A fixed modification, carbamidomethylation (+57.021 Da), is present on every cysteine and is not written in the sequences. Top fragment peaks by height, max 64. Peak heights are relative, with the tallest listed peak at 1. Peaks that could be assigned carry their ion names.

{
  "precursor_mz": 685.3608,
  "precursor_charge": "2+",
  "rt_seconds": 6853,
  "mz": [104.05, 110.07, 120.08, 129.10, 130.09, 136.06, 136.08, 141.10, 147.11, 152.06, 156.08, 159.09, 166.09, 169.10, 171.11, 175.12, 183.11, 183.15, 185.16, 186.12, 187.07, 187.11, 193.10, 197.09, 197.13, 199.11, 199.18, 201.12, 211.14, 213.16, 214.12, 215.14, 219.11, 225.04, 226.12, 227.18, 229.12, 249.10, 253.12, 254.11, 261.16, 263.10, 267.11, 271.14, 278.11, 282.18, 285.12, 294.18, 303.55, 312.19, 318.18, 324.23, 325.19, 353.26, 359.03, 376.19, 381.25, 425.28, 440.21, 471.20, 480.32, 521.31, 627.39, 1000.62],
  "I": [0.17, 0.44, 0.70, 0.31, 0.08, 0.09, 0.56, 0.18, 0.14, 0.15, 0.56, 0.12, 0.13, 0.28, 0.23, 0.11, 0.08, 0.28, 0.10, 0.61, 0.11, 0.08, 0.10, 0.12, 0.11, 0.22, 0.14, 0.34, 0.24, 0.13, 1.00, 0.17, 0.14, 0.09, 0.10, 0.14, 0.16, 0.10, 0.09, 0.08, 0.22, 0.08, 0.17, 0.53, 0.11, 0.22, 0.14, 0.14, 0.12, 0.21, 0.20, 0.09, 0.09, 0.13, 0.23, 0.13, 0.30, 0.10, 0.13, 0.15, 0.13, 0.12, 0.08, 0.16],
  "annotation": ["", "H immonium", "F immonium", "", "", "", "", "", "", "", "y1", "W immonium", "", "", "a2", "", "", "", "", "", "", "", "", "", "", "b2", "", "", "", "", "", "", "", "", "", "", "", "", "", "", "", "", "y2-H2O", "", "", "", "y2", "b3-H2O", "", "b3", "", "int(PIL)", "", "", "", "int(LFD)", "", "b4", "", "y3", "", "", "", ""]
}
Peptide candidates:
- TPILLFDVWEH	99%
Mods: none
Error: -0.5 ppm
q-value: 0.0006
From protein: Superoxide dismutase [Mn/Fe] 2 (sodM, P66830)
Location: 155-165
Protein's organism: Staphylococcus aureus
Peptide ends: one end was not made by the enzyme
Order not fixed by the main ion series: T1-P2, L5-V8

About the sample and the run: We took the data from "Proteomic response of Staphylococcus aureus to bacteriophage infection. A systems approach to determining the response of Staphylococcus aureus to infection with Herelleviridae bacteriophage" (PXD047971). Source species: Staphylococcus aureus. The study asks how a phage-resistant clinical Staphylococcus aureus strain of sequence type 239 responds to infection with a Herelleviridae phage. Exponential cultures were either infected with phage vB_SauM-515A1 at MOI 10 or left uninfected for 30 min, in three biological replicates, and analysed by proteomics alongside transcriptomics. The sample: strain: SA191REV (sequence type 239); material: cells; medium: LB. The proteins had been digested by trypsin. Instrument used: Q Exactive HF.